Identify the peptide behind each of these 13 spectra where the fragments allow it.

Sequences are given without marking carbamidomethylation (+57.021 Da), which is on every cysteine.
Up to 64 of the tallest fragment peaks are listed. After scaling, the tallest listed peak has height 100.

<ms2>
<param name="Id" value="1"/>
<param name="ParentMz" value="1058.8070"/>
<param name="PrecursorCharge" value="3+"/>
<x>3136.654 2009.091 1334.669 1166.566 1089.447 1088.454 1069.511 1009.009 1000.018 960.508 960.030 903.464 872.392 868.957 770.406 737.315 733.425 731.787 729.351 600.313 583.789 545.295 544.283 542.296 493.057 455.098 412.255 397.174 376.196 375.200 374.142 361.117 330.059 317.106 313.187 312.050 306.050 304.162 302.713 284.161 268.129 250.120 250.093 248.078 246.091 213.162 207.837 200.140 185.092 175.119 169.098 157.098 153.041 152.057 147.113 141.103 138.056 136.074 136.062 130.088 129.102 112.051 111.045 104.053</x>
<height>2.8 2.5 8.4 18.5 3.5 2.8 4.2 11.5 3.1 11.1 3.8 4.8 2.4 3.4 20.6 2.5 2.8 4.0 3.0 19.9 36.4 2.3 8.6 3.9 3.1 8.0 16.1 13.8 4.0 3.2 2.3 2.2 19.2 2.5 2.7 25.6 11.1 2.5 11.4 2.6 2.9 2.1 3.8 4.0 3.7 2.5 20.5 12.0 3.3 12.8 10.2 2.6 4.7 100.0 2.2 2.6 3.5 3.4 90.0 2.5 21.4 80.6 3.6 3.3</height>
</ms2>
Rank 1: MNDSST(+79.97)PEPSKTQPSTAPAPPSDPSSSPPAK selected as M+1
Certainty: long shot
Other possibilities: MNDSSTPEPSKTQPST(+79.97)APAPPSDPSSSPPAK selected as M+1 (long shot); MNDSSTPEPSKTQPS(+79.97)TAPAPPSDPSSSPPAK selected as M+1 (long shot); MNDSSTPEPSKT(+79.97)QPSTAPAPPSDPSSSPPAK selected as M+1 (long shot)
These differ only in where the modification sits.
Precursor neutral mass: 3173.399 Da (M+1 peak)
Fragment ions, assuming the first: {"y1": 147.11, "y4": 412.26, "y8": 770.41, "y11": 1069.51, "y12": 1166.57, "y12²⁺": 583.79, "y14": 1334.67, "b2": 246.09, "b3": 361.12, "y1-H2O": 129.10, "y1-NH3": 130.09, "y2-H2O": 200.14, "Imm-M": 104.05}

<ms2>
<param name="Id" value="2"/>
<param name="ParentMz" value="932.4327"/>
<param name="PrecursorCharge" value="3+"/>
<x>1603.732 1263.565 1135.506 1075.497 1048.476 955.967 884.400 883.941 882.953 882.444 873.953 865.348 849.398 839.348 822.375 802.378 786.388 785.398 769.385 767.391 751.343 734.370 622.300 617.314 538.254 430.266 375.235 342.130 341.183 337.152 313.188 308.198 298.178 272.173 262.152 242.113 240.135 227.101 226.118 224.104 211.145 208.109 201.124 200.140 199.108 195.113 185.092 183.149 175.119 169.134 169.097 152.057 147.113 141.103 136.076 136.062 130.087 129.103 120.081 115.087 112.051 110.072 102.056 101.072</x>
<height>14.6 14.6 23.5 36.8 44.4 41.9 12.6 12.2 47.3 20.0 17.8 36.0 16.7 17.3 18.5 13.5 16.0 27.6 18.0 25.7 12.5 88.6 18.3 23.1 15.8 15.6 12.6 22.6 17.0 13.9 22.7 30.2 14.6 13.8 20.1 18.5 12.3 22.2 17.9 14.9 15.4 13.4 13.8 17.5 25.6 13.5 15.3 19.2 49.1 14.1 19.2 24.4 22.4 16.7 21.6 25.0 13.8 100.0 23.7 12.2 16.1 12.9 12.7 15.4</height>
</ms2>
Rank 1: NGRSS(+79.97)TTVPPLPSGVQSPEAESTMQR selected as M+2
Certainty: long shot
Other possibilities: NGRS(+79.97)STTVPPLPSGVQSPEAESTMQR selected as M+2 (long shot); NGRSST(+79.97)TVPPLPSGVQSPEAESTMQR selected as M+2 (long shot); NGRSSTT(+79.97)VPPLPSGVQSPEAESTMQR selected as M+2 (long shot)
These differ only in where the modification sits.
Precursor neutral mass: 2794.276 Da (M+2 peak)
Fragment ions, assuming the first: {"y1": 175.12, "y5": 622.30, "y6": 751.34, "y7": 822.38, "y9": 1048.48, "y10": 1135.51, "y11": 1263.57, "y15": 1603.73, "y15²⁺": 802.38, "y18²⁺": 955.97, "b4²⁺": 208.11, "b6²⁺": 342.13, "b8-H3PO4": 785.40, "b8-H2O": 865.35, "b9-H3PO4": 882.44, "internal-PSG-H2O": 224.10, "internal-PSG": 242.11, "internal-TVP": 298.18, "internal-PPL": 308.20, "internal-PSGV": 341.18, "Imm-Q": 101.07, "Imm-E": 102.06}

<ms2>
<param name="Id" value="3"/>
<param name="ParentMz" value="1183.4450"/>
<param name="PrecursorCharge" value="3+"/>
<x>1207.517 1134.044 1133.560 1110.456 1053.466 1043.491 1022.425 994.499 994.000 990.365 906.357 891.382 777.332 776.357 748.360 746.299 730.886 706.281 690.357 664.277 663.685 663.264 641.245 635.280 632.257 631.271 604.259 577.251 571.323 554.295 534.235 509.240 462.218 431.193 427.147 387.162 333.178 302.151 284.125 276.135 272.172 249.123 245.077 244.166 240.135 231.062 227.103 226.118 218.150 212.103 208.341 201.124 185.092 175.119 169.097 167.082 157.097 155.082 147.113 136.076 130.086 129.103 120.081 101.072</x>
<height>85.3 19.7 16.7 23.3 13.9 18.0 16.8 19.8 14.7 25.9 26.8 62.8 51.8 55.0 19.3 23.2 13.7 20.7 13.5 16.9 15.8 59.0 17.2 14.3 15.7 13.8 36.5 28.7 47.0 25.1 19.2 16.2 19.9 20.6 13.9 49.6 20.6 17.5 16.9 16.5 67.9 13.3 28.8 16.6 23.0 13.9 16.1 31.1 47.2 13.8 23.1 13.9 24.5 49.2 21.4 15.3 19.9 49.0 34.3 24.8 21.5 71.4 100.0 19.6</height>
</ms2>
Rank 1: RDDFELDMS(+79.97)GDEFQDDDETPGFEAEDEDAK selected as M+1
Certainty: likely
Other possibilities: RDDFELDMSGDEFQDDDET(+79.97)PGFEAEDEDAK selected as M+1 (long shot)
These differ only in where the modification sits.
Precursor neutral mass: 3547.313 Da (M+1 peak)
Fragment ions, assuming the first: {"y1": 147.11, "y2": 218.15, "y3": 333.18, "y4": 462.22, "y5": 577.25, "y6": 706.28, "y7": 777.33, "y8": 906.36, "y10": 1110.46, "y11": 1207.52, "y11²⁺": 604.26, "b3": 387.16, "b4": 534.24, "b5": 663.26, "b6": 776.36, "b7": 891.38, "b8": 1022.43, "y1-H2O": 129.10, "y1-NH3": 130.09, "y2-NH3": 201.12, "b11-H3PO4²⁺": 632.26, "a5": 635.28, "a6": 748.36, "internal-PG": 155.08, "internal-DD": 231.06, "internal-DE": 245.08, "internal-FQ": 276.14, "internal-PGF": 302.15, "internal-PGFE": 431.19, "internal-PGFEAE": 631.27, "Imm-Q": 101.07, "Imm-F": 120.08}

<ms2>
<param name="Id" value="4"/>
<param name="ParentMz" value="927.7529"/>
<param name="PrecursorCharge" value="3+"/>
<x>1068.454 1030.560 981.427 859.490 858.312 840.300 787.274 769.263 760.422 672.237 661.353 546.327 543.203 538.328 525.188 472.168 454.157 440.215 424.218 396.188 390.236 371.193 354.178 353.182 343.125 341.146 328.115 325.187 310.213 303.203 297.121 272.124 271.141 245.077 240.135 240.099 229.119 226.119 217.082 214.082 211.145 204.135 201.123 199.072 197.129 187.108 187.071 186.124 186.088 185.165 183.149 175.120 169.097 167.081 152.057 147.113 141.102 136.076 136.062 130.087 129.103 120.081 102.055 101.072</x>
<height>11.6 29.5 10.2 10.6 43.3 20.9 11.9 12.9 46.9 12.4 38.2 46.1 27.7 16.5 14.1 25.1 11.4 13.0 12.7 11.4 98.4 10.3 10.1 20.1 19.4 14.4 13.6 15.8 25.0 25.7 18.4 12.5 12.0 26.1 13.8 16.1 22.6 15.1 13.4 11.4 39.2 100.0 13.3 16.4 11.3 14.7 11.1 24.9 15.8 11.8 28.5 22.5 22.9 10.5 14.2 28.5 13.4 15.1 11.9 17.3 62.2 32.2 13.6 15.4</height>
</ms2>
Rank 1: SGS(+79.97)EEAEDAPLVLDEQGNVVDGVSVGK selected as M+1
Certainty: toss-up
Other possibilities: S(+79.97)GSEEAEDAPLVLDEQGNVVDGVSVGK selected as M+1 (long shot)
These differ only in where the modification sits.
Precursor neutral mass: 2780.237 Da (M+1 peak)
Fragment ions, assuming the first: {"y1": 147.11, "y2": 204.14, "y3": 303.20, "y4": 390.24, "y6": 546.33, "y7": 661.35, "y8": 760.42, "y9": 859.49, "y11": 1030.56, "y1-H2O": 129.10, "y1-NH3": 130.09, "y2-H2O": 186.12, "y2-NH3": 187.11, "b3-H3PO4": 214.08, "b4-H3PO4": 343.13, "b5-H3PO4": 472.17, "b6-H3PO4": 543.20, "b8-H3PO4": 787.27, "b9-H3PO4": 858.31, "b11-H3PO4": 1068.45, "internal-AP-CO": 141.10, "internal-AP": 169.10, "internal-PL-CO": 183.15, "internal-QG": 186.09, "internal-DA": 187.07, "internal-LD-CO": 201.12, "internal-PL": 211.15, "internal-ED-CO": 217.08, "internal-LD": 229.12, "internal-ED": 245.08, "internal-GNV": 271.14, "internal-VDG": 272.12, "internal-PLV": 310.21, "internal-VVDG": 371.19, "internal-PLVLD": 538.33, "Imm-Q": 101.07, "Imm-E": 102.06}

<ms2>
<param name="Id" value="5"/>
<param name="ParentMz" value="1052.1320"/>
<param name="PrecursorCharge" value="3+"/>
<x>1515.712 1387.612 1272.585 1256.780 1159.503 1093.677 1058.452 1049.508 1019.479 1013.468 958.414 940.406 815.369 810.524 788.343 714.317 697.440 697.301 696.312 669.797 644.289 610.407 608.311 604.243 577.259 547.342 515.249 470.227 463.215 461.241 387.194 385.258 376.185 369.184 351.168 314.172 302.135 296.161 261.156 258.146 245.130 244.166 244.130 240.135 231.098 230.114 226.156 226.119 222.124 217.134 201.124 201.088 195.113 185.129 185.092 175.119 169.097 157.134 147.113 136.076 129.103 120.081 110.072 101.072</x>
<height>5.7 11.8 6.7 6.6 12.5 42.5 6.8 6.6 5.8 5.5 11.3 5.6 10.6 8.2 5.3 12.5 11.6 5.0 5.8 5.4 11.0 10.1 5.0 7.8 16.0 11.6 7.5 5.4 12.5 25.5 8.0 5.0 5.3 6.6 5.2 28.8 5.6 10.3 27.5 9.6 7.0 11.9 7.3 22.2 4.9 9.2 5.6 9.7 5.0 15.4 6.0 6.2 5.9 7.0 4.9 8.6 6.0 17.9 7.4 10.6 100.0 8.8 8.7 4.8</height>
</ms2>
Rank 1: KEEGAEGSTS(+79.97)PATEALKDITNETHNSDNK selected as M+1
Certainty: likely
Other possibilities: KEEGAEGST(+79.97)SPATEALKDITNETHNSDNK selected as M+1 (long shot)
These differ only in where the modification sits.
Precursor neutral mass: 3153.374 Da (M+1 peak)
Fragment ions, assuming the first: {"y1": 147.11, "y2": 261.16, "y3": 376.19, "y4": 463.22, "y5": 577.26, "y6": 714.32, "y7": 815.37, "y9": 1058.45, "y10": 1159.50, "y11": 1272.59, "y12": 1387.61, "y13": 1515.71, "y19²⁺": 1049.51, "b2": 258.15, "b3": 387.19, "b5": 515.25, "b6": 644.29, "b8": 788.34, "y1-H2O": 129.10, "y2-NH3": 244.13, "y6-H2O": 696.31, "b2-H2O": 240.14, "b3-H2O²⁺": 185.09, "b10-H3PO4": 958.41, "internal-EAL-H2O": 296.16, "internal-ATE": 302.14, "internal-EAL": 314.17, "internal-PATEA": 470.23, "Imm-H": 110.07}

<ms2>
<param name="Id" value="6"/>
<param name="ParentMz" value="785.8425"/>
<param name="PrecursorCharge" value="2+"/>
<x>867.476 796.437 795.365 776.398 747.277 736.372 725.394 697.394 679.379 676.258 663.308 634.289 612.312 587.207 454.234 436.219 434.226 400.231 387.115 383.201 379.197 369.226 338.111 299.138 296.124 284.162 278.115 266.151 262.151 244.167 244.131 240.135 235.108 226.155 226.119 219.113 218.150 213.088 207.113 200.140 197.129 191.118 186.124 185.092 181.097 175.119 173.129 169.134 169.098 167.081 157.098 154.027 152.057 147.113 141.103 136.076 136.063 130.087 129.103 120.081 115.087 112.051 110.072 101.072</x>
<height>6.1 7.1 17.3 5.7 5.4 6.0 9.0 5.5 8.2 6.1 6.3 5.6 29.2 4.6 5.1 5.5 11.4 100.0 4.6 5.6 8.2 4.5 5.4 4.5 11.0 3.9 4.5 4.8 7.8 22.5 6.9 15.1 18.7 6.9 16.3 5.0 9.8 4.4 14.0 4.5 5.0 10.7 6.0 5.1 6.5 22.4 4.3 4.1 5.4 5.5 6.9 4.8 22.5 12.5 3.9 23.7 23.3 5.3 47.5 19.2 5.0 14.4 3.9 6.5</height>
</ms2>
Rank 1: AFSDS(+79.97)DAAIPDPQR selected as M+1
Certainty: toss-up
Other possibilities: AFS(+79.97)DSDAAIPDPQR selected as M+1 (long shot)
These differ only in where the modification sits.
Precursor neutral mass: 1569.670 Da (M+1 peak)
Fragment ions, assuming the first: {"y1": 175.12, "y3": 400.23, "y5": 612.31, "y6": 725.39, "y7": 796.44, "y8": 867.48, "b2": 219.11, "y3-NH3": 383.20, "b7-H3PO4": 676.26, "a2": 191.12, "Imm-Q": 101.07, "Imm-F": 120.08}

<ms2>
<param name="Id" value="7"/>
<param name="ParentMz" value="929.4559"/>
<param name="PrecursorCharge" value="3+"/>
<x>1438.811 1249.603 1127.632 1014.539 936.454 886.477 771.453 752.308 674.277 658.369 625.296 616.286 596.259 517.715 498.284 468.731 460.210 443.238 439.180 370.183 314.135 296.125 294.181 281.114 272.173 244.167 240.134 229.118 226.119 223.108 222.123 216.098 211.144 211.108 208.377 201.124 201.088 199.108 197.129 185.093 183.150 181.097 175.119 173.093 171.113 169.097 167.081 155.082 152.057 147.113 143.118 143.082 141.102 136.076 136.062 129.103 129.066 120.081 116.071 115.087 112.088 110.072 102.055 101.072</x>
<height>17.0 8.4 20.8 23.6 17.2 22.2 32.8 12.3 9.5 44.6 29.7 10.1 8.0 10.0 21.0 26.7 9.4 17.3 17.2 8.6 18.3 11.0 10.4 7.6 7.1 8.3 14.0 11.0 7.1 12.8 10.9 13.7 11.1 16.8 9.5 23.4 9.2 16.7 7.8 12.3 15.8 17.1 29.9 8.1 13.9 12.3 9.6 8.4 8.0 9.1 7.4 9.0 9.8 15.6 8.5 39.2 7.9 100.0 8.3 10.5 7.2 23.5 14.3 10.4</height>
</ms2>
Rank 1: RGSS(+79.97)KPPEDPTDPTLLQDIPSWLR selected as M+1
Certainty: toss-up
Other possibilities: RGS(+79.97)SKPPEDPTDPTLLQDIPSWLR selected as M+1 (toss-up)
These differ only in where the modification sits.
Precursor neutral mass: 2785.346 Da (M+1 peak)
Fragment ions, assuming the first: {"y1": 175.12, "y5": 658.37, "y6": 771.45, "y7": 886.48, "y8": 1014.54, "y9": 1127.63, "y12": 1438.81, "b5": 596.26, "b8²⁺": 460.21, "b9²⁺": 517.72, "b12²⁺": 674.28, "b22²⁺": 1249.60, "b4-H3PO4": 370.18, "b5-H3PO4": 498.28, "b9-H3PO4": 936.45, "b9-H3PO4²⁺": 468.73, "b12-H3PO4²⁺": 625.30, "internal-DPT-H2O": 296.13, "internal-DPT": 314.14, "internal-PPED": 439.18, "Imm-Q": 101.07, "Imm-E": 102.06, "Imm-R-NH3": 112.09}

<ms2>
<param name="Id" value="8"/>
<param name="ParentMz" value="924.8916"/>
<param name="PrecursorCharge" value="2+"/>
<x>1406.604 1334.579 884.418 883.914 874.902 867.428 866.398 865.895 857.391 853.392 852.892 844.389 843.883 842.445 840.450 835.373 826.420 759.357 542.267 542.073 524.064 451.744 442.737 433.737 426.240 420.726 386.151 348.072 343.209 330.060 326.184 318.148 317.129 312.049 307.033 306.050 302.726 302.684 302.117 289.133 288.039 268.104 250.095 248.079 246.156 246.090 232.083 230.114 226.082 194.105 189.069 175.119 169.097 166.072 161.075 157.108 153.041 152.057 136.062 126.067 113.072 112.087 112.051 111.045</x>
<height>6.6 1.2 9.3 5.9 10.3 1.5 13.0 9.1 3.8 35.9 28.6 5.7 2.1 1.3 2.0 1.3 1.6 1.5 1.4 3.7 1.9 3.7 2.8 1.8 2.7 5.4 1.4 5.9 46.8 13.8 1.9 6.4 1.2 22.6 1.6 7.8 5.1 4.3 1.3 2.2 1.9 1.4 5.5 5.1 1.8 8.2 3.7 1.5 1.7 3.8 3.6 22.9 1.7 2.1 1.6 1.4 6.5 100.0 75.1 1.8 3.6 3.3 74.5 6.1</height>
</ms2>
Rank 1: GMGATSASSDGSGRTT(+79.97)PAR selected as M+2
Certainty: likely
Precursor neutral mass: 1847.769 Da (M+2 peak)
Fragment ions: {"y1": 175.12, "y2": 246.16, "y3": 343.21, "b2": 189.07, "b3": 246.09, "b4": 317.13, "y1-H2O": 157.11, "y3-NH3": 326.18, "y9-H3PO4²⁺": 442.74, "b16-H3PO4": 1406.60, "a2": 161.08, "a4": 289.13, "precursor-H3PO4²⁺": 874.90, "Imm-R-NH3": 112.09}

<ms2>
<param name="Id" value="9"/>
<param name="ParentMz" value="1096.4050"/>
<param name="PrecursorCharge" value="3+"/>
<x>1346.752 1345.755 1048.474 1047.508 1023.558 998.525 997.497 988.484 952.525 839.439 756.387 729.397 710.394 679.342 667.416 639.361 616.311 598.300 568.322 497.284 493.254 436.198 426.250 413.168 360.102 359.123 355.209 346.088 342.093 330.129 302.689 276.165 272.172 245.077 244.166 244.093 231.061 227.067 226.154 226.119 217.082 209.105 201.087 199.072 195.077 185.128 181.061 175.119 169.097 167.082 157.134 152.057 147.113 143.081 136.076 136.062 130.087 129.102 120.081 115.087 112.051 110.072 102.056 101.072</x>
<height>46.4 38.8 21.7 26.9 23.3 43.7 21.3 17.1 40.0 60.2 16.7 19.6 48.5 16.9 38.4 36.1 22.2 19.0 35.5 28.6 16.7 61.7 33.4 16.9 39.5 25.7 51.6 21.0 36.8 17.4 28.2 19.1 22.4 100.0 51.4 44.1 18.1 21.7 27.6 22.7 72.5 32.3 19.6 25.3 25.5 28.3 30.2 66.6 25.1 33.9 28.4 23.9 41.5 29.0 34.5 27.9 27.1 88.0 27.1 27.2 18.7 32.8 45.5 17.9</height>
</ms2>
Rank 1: DEDQDEDDVDMGDES(+79.97)EDDEALEAAAAAHAK selected as M+1
Certainty: very likely
Chemical formula: C125H189N34O66PS | Monoisotopic mass: 3285.1936 Da | Explained intensity: 43% | Cleavages seen: 12 of 29 | Precursor neutral mass: 3286.193 Da (M+1 peak) | Residues whose order the peaks leave open: D1-E2, Q4-E19, H28-A29
Fragment ions: {"y1": 147.11, "y3": 355.21, "y4": 426.25, "y5": 497.28, "y6": 568.32, "y7": 639.36, "y8": 710.39, "y9": 839.44, "y10": 952.53, "y11": 1023.56, "b2": 245.08, "b3": 360.10, "y1-H2O": 129.10, "y1-NH3": 130.09, "b2-H2O": 227.07, "b3-H2O": 342.09, "a2": 217.08, "internal-DDV": 330.13, "internal-DQD": 359.12, "Imm-Q": 101.07, "Imm-E": 102.06, "Imm-H": 110.07}

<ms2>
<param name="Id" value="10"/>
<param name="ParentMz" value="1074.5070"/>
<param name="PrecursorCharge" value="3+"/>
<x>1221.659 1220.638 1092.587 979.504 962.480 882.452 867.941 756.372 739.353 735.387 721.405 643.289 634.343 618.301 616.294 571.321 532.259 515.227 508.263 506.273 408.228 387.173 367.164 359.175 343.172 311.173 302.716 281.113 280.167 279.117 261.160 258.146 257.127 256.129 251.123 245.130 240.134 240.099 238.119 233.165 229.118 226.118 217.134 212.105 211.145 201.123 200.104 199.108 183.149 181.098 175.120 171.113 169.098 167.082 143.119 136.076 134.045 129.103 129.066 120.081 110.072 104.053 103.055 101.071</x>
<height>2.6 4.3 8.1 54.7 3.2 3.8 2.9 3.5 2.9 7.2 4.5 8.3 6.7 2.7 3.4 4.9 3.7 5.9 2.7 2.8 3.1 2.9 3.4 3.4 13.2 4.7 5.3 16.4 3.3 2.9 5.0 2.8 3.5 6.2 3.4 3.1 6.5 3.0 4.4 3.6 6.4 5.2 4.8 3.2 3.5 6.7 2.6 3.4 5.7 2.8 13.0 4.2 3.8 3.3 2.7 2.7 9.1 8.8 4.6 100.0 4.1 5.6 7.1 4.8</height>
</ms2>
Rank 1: MFSGIGTGVGAMS(+79.97)PIPTGMQQLPFTGASLMR selected as M+1
Certainty: toss-up
Other possibilities: MFS(+79.97)GIGTGVGAMSPIPTGMQQLPFTGASLMR selected as M+1 (long shot); MFSGIGT(+79.97)GVGAMSPIPTGMQQLPFTGASLMR selected as M+1 (long shot)
These differ only in where the modification sits.
Precursor neutral mass: 3220.499 Da (M+1 peak)
Fragment ions, assuming the first: {"y1": 175.12, "y4": 506.27, "y6": 634.34, "y7": 735.39, "y8": 882.45, "y9": 979.50, "y10": 1092.59, "y11": 1220.64, "y16²⁺": 867.94, "b2": 279.12, "y4-NH3²⁺": 245.13, "y9-NH3": 962.48, "a2": 251.12, "internal-GA": 129.07, "internal-GI-CO": 143.12, "internal-GI": 171.11, "internal-PT-H2O": 181.10, "internal-PI-CO": 183.15, "internal-PT": 199.11, "internal-SL": 201.12, "internal-PI": 211.15, "internal-PTG-H2O": 238.12, "internal-SGI-H2O": 240.13, "internal-PTG": 256.13, "internal-QQ": 257.13, "internal-SGI": 258.15, "internal-VGAM": 359.18, "internal-PTGM": 387.17, "internal-PTGMQ": 515.23, "internal-PTGMQQ": 643.29, "Imm-Q": 101.07, "Imm-M": 104.05, "Imm-F": 120.08}

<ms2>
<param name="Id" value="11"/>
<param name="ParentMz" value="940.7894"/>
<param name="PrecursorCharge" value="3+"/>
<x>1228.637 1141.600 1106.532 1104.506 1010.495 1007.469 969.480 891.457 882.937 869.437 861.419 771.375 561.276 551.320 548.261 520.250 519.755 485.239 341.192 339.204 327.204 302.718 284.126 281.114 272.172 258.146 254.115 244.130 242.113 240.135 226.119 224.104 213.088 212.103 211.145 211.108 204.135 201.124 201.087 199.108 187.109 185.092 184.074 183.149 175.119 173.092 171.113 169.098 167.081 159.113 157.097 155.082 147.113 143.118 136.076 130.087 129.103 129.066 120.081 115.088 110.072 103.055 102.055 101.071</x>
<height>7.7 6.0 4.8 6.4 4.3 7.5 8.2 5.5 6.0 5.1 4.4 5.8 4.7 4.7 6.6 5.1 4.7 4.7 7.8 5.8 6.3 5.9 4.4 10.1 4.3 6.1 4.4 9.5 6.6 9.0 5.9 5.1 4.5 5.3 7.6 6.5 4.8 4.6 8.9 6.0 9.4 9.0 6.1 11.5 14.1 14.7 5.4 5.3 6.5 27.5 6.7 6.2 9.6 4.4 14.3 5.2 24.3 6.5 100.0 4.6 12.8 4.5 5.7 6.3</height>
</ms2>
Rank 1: SVGGPETRFPISPSGITS(+79.97)PTSSQQHGK selected as M+1
Certainty: likely
Precursor neutral mass: 2819.346 Da (M+1 peak)
Fragment ions: {"y1": 147.11, "y2": 204.14, "y3": 341.19, "y7": 771.38, "y9": 969.48, "y9²⁺": 485.24, "b2": 187.11, "b3": 244.13, "b11": 1141.60, "b12": 1228.64, "y1-H2O": 129.10, "y1-NH3": 130.09, "y10-H3PO4²⁺": 519.76, "b2-H2O": 169.10, "b3-H2O": 226.12, "b10-H2O": 1010.50, "a2": 159.11, "internal-GI-CO": 143.12, "internal-GP": 155.08, "internal-VG": 157.10, "internal-SP-H2O": 167.08, "internal-GI": 171.11, "internal-PI-CO": 183.15, "internal-SP": 185.09, "internal-PT": 199.11, "internal-IS": 201.12, "internal-PI": 211.15, "internal-GGP": 212.10, "internal-PSG-H2O": 224.10, "internal-SGI-H2O": 240.14, "internal-PSG": 242.11, "internal-SGI": 258.15, "internal-GPE": 284.13, "Imm-Q": 101.07, "Imm-E": 102.06, "Imm-H": 110.07, "Imm-F": 120.08}

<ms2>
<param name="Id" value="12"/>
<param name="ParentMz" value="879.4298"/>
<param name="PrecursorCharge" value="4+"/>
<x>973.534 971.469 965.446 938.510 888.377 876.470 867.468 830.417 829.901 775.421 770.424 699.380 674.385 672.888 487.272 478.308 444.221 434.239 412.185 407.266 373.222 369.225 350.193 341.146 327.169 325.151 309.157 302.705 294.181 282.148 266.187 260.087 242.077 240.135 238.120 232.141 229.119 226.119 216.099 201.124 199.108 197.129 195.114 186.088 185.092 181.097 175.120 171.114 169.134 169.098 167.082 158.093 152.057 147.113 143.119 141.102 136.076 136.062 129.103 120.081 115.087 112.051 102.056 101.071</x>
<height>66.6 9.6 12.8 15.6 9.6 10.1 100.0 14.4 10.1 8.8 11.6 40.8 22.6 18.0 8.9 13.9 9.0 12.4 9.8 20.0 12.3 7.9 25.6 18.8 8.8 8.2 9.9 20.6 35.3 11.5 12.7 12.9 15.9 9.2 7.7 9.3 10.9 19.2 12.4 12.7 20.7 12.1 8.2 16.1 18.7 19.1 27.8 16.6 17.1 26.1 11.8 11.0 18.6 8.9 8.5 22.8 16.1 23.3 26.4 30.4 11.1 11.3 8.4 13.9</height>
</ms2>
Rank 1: DGSVAPS(+79.97)TITNFTETPQPSSAPPVLAPAPTQPTR selected as M+2
Certainty: long shot
Other possibilities: DGSVAPSTITNFTET(+79.97)PQPSSAPPVLAPAPTQPTR selected as M+2 (long shot); DGSVAPST(+79.97)ITNFTETPQPSSAPPVLAPAPTQPTR selected as M+2 (long shot); DGSVAPSTIT(+79.97)NFTETPQPSSAPPVLAPAPTQPTR selected as M+2 (long shot)
These differ only in where the modification sits.
Precursor neutral mass: 3513.690 Da (M+2 peak)
Fragment ions, assuming the first: {"y1": 175.12, "y3": 373.22, "y6": 699.38, "y6²⁺": 350.19, "y7": 770.42, "y8": 867.47, "y8²⁺": 434.24, "y9": 938.51, "y13²⁺": 672.89, "b3": 260.09, "y1-NH3": 158.09, "b3-H2O": 242.08, "b4-H2O": 341.15, "b5-H2O": 412.19, "internal-APA": 240.14, "internal-PPV": 294.18, "internal-TPQ-H2O": 309.16, "internal-TPQ": 327.17, "internal-PPVL": 407.27, "Imm-Q": 101.07, "Imm-E": 102.06, "Imm-F": 120.08}

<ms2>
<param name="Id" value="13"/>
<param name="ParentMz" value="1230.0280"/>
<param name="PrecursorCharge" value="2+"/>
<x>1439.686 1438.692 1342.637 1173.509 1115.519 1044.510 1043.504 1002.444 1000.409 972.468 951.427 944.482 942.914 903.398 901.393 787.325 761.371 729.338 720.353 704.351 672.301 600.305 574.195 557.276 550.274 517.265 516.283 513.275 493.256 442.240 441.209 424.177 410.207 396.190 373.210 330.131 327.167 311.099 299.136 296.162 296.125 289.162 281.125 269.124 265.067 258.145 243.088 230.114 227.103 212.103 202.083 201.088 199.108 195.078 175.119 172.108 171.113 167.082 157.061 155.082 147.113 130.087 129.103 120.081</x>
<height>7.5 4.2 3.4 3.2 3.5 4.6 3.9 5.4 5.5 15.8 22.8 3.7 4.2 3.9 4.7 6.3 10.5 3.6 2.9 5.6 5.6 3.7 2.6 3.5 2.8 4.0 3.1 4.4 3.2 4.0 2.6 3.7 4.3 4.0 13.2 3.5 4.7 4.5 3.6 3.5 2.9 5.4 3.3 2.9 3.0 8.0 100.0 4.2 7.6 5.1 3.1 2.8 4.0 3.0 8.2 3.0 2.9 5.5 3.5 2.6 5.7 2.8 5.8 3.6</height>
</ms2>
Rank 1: SGLSNPPTNFDDITGDESAS(+79.97)PEK selected as M+1
Certainty: likely
Other possibilities: SGLSNPPTNFDDITGDES(+79.97)ASPEK selected as M+1 (long shot)
These differ only in where the modification sits.
Precursor neutral mass: 2458.041 Da (M+1 peak)
Fragment ions, assuming the first: {"y1": 147.11, "y3": 373.21, "y18²⁺": 1000.41, "b3": 258.15, "y1-H2O": 129.10, "y1-NH3": 130.09, "y5-H3PO4": 513.28, "y6-H3PO4": 600.31, "y7-H3PO4": 729.34, "y9-H3PO4": 901.39, "y10-H3PO4": 1002.44, "y11-H3PO4": 1115.52, "y18-H3PO4²⁺": 951.43, "b4-H2O": 327.17, "b5-H2O": 441.21, "internal-SNP-H2O": 281.13, "internal-PPT": 296.16, "internal-SNP": 299.14, "internal-SNPP": 396.19, "internal-PPTNF": 557.28, "internal-PPTNFD": 672.30, "Imm-F": 120.08}

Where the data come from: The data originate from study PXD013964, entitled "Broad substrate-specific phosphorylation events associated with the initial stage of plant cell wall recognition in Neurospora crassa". The sample under study is from Neurospora crassa. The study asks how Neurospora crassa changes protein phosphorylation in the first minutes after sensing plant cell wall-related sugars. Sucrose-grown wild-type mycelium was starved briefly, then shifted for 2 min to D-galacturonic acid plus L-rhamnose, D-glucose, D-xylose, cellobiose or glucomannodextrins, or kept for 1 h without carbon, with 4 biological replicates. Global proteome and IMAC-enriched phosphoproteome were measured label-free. Proteolysis was carried out with trypsin. Spectra were acquired on Q Exactive.